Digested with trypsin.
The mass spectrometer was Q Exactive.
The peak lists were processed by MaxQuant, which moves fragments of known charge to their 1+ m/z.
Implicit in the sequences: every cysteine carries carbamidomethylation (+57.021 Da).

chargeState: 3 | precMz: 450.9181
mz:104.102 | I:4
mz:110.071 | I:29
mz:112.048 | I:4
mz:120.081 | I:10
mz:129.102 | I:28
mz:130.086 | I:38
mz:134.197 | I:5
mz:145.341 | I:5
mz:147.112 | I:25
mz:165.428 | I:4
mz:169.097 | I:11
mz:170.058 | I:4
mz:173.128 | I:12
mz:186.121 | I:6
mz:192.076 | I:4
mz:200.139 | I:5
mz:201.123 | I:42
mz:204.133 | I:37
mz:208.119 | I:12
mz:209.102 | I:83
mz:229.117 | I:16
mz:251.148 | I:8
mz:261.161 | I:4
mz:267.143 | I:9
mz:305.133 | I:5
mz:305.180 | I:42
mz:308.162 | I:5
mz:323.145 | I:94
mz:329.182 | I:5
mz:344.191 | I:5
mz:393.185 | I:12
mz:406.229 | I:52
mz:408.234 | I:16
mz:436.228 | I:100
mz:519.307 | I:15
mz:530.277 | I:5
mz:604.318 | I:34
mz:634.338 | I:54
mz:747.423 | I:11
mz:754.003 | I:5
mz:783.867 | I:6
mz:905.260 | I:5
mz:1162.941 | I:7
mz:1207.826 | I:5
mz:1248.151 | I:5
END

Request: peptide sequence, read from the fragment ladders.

With m/z 450.9181 and charge 3+, the precursor has a neutral mass of 1349.732 Da.

The y ions, taken from the C-terminus, build up from water plus a proton (19.018):
y1 147.112: +128.094 = K
y2 204.133: +57.021 = G
y3 305.180: +101.047 = T
y4 406.229: +101.049 = T
y5 519.307: +113.078 = L/I
y6 634.338: +115.031 = D
y7 747.423: +113.085 = L/I
Last y ion to whole peptide (MH+): 603.32 = unidentified residues

The b-ion series, read from the N-terminus, with a start of 1.007 (one proton):
b2 209.102: +208.095 = a gap that fits A + H (order open)
b3 323.145: +114.043 = N
b4 436.228: +113.083 = L/I
b6 604.318: +168.090 = a gap that fits A + P (order open)

Result: (208.095 Da)NL(168.090 Da)LDLTTGK, incomplete where a mass is shown. L = Leu or Ile.

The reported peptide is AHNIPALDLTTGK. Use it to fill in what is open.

- AH: calculated 208.096, observed 208.095
- PA: calculated 168.090, observed 168.090
Its calculated mass is 1349.730 Da, and the precursor gives 1349.732.

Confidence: almost certain, 99%
Marked peaks: 110.071 [Imm-H] | 129.102 [y1-18] | 130.086 [y1-17] | 147.112 [y1] | 169.097 [internal PA] | 186.121 [y2-18] | 201.123 [internal LD-28] | 204.133 [y2] | 209.102 [b2] | 229.117 [internal LD] | 267.143 [b5^2] | 305.133 [b3-18] | 305.180 [y3] | 323.145 [b3] | 406.229 [y4] | 408.234 [a4] | 436.228 [b4] | 519.307 [y5] | 604.318 [b6] | 634.338 [y6] | 747.423 [y7]